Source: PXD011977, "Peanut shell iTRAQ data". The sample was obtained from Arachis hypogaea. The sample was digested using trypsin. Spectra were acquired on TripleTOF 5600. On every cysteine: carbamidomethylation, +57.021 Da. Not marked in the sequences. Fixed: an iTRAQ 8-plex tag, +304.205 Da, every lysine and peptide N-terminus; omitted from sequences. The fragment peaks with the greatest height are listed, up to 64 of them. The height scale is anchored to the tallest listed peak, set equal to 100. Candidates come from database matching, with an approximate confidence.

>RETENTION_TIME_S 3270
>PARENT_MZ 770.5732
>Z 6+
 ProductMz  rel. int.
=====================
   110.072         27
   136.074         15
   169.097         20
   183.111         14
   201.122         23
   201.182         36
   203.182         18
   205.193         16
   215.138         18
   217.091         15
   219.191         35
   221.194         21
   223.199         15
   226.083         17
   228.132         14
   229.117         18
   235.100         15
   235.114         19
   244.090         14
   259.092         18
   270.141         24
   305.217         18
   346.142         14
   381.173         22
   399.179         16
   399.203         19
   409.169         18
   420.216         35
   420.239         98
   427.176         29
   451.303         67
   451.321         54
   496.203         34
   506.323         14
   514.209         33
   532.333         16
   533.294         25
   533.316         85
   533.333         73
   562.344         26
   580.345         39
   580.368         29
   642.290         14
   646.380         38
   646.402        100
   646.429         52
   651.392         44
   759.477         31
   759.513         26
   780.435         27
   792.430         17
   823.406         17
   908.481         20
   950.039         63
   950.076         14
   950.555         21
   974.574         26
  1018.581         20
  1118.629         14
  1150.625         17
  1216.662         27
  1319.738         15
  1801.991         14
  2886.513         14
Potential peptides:
- DIIISGAENISSVEIENVMYTHPAILEASVVARPDEK - high, 90%
PTMs: only the fixed ones; Formula: C189[13C]14H333N51[15N]2O66S; Explained intensity: 36%; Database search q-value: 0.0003; Residues whose order the peaks leave open: S5-A7, E8-E14, I15-M19, Y20-T21, A24-V30, V31-R33, P34-D35
Matched peaks:
* 110.07 = immonium H
* 136.07 = immonium Y
* 420.24 = b1
* 451.32 = y1
* 533.32 = b2
* 562.34 = y2-H2O
* 580.37 = y2
* 646.40 = b3
* 759.48 = b4
* 792.43 = y4
* 950.04 = y15 2+
* 974.57 = b7
* 1018.58 = y16 2+
* 1118.63 = y7
* 1150.63 = y18 2+
* 1801.99 = y14
* 2886.51 = y23